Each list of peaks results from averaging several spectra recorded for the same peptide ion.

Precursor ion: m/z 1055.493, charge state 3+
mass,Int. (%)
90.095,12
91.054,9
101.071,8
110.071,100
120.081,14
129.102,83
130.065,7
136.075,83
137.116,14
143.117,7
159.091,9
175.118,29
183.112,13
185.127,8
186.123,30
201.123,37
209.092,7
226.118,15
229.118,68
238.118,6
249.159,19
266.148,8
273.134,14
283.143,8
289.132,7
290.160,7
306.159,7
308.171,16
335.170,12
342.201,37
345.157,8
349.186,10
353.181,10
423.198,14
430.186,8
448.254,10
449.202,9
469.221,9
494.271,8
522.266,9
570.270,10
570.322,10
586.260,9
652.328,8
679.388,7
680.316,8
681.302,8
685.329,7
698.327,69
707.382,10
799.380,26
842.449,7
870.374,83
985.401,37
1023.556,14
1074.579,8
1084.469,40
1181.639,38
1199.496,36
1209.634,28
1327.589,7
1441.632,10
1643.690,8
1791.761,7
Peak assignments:
  101.071 immonium Q
  110.071 immonium H
  120.081 immonium F
  136.075 immonium Y
  175.118 y1
  186.123 internal GK
  201.123 a2
  229.118 b2
  289.132 y2-NH3
  306.159 y2
  308.171 internal GLH
  342.201 b3
  349.186 internal YGK
  423.198 internal DGLH
  448.254 internal YGKV
  449.202 internal DLYG
  469.221 y3
  570.270 y4
  680.316 y5-H2O
  681.302 y5-NH3
  698.327 y5
  870.374 y7
  985.401 y8
  1074.579 b10
  1084.469 y9
  1199.496 y10
  1327.589 y11
  1441.632 y12
  1643.690 y14
Possible identities:
* LDLYGKVDGLHYFSDNKDVDGDQTYMR, probability 0.99
Mods: none
Chemical formula: C139H206N36O47S
Calculated mass: 3163.4557 Da
Intensity explained: 63%
Bond coverage: 15 of 26
Protein: Outer membrane porin C (ompC, P06996)
Position in protein: 32-58

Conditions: The sample was prepared from Escherichia coli. These are HCD spectra.